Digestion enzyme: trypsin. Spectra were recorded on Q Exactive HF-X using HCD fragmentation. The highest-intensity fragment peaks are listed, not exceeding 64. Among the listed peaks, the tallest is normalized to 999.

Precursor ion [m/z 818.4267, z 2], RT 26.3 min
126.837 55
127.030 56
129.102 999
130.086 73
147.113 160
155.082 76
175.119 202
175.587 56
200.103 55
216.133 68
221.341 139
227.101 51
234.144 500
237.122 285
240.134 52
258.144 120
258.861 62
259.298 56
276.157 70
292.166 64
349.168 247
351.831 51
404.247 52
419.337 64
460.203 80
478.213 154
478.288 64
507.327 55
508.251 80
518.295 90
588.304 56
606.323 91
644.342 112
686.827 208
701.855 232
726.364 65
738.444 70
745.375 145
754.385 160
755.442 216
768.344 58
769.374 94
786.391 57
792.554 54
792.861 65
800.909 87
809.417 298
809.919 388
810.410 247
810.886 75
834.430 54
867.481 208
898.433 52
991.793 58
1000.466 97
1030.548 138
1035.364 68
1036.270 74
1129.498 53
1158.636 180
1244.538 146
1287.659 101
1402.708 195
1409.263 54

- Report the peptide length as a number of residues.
  Length: 13 residues.

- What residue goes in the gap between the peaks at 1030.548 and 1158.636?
  Spacing 128.088 -> lysine (K), residue mass 128.095.

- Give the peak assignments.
  * 147.11 = y1 +K
* 234.14 = y2 +S
* 349.17 = y3 +D
* 478.21 = y4 +E
* 769.37 = y6 +YK
* 726.36 = y11²⁺
* 478.29 = b4
* 738.44 = b6 +LF
* 867.48 = b7 +E
* 1030.55 = b8 +Y
* 1158.64 = b9 +K
* 644.34 = b10²⁺ +E
* 1402.71 = b11 +D
* 701.86 = b11²⁺
* 745.38 = b12²⁺ +S
* 129.10 = y1-H2O
* 130.09 = y1-NH3
* 216.13 = y2-H2O
* 460.20 = y4-H2O
* 588.30 = y5-H2O
* 809.42 = precursor-H2O²⁺
* 809.92 = precursor-NH3²⁺
* 240.13 = int. KE-H2O
* 258.14 = int. KE
* 292.17 = int. YK

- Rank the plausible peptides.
  LAHRLFEYKEDSK
P(correct): 99%

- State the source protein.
  Glutathione reductase, mitochondrial (GSR, P00390), residues 393 to 405.

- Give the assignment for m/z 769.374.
  m/z 769.374 represents y6, namely the last 6 residues (YKEDSK), charge 1+.